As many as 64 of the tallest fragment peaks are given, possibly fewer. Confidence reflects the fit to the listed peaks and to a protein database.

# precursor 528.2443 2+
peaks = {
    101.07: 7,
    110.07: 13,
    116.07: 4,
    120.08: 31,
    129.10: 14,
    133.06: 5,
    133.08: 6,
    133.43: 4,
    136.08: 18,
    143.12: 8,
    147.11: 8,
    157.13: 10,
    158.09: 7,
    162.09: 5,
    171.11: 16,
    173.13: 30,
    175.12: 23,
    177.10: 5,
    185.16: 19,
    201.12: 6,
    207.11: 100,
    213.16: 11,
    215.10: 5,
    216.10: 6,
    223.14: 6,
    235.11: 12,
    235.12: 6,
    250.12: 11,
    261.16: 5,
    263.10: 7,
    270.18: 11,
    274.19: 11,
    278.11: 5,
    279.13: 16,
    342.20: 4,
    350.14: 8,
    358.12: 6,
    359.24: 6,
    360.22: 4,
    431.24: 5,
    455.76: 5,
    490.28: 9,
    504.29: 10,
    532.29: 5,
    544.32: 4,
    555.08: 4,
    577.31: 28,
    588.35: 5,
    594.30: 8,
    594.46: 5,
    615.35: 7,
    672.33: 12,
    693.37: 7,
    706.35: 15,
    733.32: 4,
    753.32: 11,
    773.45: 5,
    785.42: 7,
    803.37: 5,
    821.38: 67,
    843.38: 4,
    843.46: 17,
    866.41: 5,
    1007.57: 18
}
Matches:
* SFDESMALR, probability 99%
Mass error: -1.2 ppm
Intensity explained: 42%
Bonds covered: 6 of 8
Protein: Ferredoxin reductase (Rv0688, P95034)
Location: 140-148
Peak identities: imm. F 120.08, y1-NH3+ 158.09, y1+ 175.12, a2+ 207.11, b2+ 235.11, internal FD 263.10, b3+ 350.14, y3+ 359.24, y4+ 490.28, y5+ 577.31, y6+ 706.35, y7-H2O+ 803.37, y7+ 821.38

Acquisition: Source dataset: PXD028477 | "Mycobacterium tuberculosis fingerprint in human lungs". The study covers Homo sapiens and Mycobacterium tuberculosis H37Rv. Experimental condition: material: exhaled breath condensate; extract: total protein, trypsin digest. The peptides come from proteins digested with trypsin. The instrument used was Q Exactive HF-X.